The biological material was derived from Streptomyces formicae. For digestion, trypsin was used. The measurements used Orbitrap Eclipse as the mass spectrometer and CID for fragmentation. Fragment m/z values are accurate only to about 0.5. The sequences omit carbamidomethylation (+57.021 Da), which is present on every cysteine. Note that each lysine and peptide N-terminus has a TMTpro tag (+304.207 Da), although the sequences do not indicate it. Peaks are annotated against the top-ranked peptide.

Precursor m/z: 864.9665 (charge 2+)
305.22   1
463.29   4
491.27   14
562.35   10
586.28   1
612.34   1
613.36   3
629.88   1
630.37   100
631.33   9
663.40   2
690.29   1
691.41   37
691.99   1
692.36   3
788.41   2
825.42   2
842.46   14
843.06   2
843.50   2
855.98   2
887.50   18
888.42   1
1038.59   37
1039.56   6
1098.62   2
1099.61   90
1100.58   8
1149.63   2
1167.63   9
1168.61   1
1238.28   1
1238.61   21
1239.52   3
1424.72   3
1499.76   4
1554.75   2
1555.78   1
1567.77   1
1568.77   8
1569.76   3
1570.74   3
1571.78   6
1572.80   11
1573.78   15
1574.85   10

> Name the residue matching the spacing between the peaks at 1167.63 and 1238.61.
Gap: 70.98 | Match: alanine (A) | Residue mass: 71.04

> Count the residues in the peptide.
Residues: 13.

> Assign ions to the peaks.
630.37 y6, 842.46 y8, 1038.59 y10, 1167.63 y11, 1238.61 y12, 491.27 b1, 562.35 b2, 691.41 b3, 788.41 b4, 887.50 b5, 1099.61 b7, 1554.75 b12, 612.34 y6-H2O, 613.36 y6-NH3, 1149.63 y11-H2O, 463.29 a1, 663.40 a3, 855.98 parent-H2O++, 631.33 y6 isotope, 888.42 b5 isotope, 1039.56 y10 isotope, 1100.58 b7 isotope, 1168.61 y11 isotope, 1239.52 y12 isotope, 1555.78 b12 isotope

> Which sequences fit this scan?
1) WAEPVPDGPTVTR	0.99

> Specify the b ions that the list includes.
b1, b2, b3, b4, b5, b7 and b12.

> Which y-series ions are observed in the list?
y6, y8, y10, y11 and y12.

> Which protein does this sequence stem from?
N-carbamoylputrescine amidase / Omega amidase (Nit2-like protein) (KY5_6701, A0A291QJ17), residues 62 to 74.

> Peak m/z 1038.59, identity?
The ion observed at m/z 1038.59 is y10. It represents the last 10 residues (PVPDGPTVTR), charge 1+.